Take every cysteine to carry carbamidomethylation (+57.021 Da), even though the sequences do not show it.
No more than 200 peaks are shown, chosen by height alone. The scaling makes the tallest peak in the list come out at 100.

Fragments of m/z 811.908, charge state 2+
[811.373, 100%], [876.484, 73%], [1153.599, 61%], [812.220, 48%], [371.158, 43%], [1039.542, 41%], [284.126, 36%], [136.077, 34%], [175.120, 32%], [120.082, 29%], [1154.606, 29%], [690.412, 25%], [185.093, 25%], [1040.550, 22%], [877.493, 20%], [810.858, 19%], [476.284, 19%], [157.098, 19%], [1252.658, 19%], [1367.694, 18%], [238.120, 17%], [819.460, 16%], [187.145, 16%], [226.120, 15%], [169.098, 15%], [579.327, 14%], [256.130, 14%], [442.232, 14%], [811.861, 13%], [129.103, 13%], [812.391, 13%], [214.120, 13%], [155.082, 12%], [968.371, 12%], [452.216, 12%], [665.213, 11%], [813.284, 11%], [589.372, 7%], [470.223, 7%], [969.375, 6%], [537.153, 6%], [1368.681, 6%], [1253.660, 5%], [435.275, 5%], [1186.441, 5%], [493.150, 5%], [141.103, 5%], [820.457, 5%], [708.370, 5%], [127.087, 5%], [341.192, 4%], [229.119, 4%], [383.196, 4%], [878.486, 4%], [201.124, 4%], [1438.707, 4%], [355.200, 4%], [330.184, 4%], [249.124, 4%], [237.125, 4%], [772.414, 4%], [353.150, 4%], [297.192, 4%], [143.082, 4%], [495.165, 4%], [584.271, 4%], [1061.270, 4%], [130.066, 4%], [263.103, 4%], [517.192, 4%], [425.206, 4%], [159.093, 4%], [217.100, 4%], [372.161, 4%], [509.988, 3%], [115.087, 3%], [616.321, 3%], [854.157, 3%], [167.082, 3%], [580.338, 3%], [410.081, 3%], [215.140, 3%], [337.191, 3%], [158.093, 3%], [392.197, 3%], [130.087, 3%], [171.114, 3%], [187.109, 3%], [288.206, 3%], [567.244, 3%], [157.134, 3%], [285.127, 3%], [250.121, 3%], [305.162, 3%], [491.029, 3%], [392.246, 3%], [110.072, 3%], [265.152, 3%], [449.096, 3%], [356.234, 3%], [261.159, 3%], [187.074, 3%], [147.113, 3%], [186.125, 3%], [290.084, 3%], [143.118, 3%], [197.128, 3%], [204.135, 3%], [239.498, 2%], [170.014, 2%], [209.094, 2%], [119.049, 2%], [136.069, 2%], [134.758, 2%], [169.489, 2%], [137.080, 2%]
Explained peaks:
175.120 → y1+
288.206 → y2+
476.284 → y4+
589.372 → y5+
690.412 → y6+
819.460 → y7+
876.484 → y8+
1039.542 → y9+
1153.599 → y10+
1252.658 → y11+
1367.694 → y12+
185.093 → b2+
256.130 → b3+
371.158 → b4+
470.223 → b5+
584.271 → b6+
158.093 → y1-NH3+
167.082 → b2-H2O+
238.120 → b3-H2O+
353.150 → b4-H2O+
452.216 → b5-H2O+
567.244 → b6-NH3+
157.098 → a2+
442.232 → a5+
141.103 → internal PA-CO
169.098 → internal PA
186.125 → internal VN-CO
187.074 → internal AD
187.145 → internal TL-CO
197.128 → internal TL-H2O
201.124 → internal LS
214.120 → internal VN
215.140 → internal TL
284.126 → internal PAD
383.196 → internal PADV
136.077 → imm. Y
137.080 → imm. Y isotope
285.127 → internal PAD isotope
372.161 → b4+ isotope
820.457 → y7+ isotope
877.493 → y8+ isotope
1040.550 → y9+ isotope
1154.606 → y10+ isotope
1253.660 → y11+ isotope
Best hit: SPADVNYGETLSTLR, probability 99%
Mods: none | Elemental formula: C69H111N19O26 | Protein: Kinesin-like protein KIF16B (KIF16B, Q96L93) | Position in protein: 336-350 | Protein's organism: Homo sapiens | Order not shown by the fragments: S1-P2, S12-T13

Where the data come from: Sample species: Homo sapiens. The technique used to fragment the peptides was HCD.